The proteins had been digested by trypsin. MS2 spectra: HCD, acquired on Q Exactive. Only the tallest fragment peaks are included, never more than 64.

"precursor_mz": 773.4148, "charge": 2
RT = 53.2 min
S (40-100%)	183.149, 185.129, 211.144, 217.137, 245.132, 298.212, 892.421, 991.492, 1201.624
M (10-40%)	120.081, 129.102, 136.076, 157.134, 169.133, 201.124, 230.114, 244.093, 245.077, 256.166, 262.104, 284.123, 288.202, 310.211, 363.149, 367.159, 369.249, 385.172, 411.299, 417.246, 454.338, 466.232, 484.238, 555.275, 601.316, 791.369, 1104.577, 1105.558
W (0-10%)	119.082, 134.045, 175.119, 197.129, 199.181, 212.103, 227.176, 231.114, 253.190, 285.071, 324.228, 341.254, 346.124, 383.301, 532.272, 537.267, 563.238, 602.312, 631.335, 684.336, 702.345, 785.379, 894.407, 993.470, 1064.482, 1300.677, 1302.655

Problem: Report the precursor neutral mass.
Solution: With 1.00728 as the proton mass, (m/z − 1.00728) × 2 = 1544.815 Da.

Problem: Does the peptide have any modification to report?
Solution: No modifications to list.

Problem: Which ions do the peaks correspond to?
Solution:
- y1 +D, 134.045
- y2 +Q, 262.104
- y3 +T, 363.149
- y10, 1064.482
- b2 +AL, 185.129
- b3 +L, 298.212
- b4 +L, 411.299
- y2-18, 244.093
- y2-17, 245.077
- y3-17, 346.124
- a2, 157.134
- a4, 383.301
- int. PAD, 284.123
- int. PADT, 385.172
- int. PADTV, 484.238
- int. PADTVA, 555.275
- imm. F, 120.081

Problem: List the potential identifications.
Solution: ALLLAPADTVAFTQD
How sure: 95%
Competing matches: none close
Probably co-isolated: IMVPLVTC(cam)VDELR (2+, m/z 772.91): y1 175.119, b2 245.132, y2 288.202, y3 417.246, y4 532.272, y6 791.369, y7 892.421, y8 991.492, y9 1104.577, y10 1201.624